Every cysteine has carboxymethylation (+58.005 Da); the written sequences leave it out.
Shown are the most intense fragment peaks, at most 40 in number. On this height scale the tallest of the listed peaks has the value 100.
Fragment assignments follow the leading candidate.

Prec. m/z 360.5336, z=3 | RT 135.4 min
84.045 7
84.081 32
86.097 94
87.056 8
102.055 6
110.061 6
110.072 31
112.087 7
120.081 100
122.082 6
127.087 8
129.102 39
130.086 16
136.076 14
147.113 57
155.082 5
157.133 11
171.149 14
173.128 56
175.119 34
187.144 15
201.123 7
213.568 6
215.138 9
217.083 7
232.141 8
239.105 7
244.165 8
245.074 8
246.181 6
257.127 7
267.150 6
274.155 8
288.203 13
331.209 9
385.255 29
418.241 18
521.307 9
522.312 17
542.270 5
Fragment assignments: 175.119 y1; 288.203 y2; 385.255 y3; 522.312 y4; 201.123 b2; 173.128 a2; 84.045 imm. E-H2O; 86.097 imm. L/I; 102.055 imm. E; 110.072 imm. H; 112.087 imm. R-NH3
Putative IDs:
1. SLDEIHPIR [confident, 99%]
PTMs: none; Calculated monoisotopic mass: 1078.5771 Da; Precursor mass error: +1.7 ppm; Intensity explained: 40%; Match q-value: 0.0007; Protein match: Regulating synaptic membrane exocytosis 1 (RIMS1, F7HGZ2); Protein's organism: Callithrix jacchus; Precursor neutral mass: 1078.579 Da; Residues whose order the peaks leave open: S1-L2, D3-I5

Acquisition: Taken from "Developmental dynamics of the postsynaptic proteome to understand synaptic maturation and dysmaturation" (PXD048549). The study's record names Callithrix jacchus and Mus musculus. Conditions of this sample: health: normal; time: adult; extract: postsynaptic density fraction. Protein cleavage by trypsin. Acquisition: HCD on Q Exactive HF-X.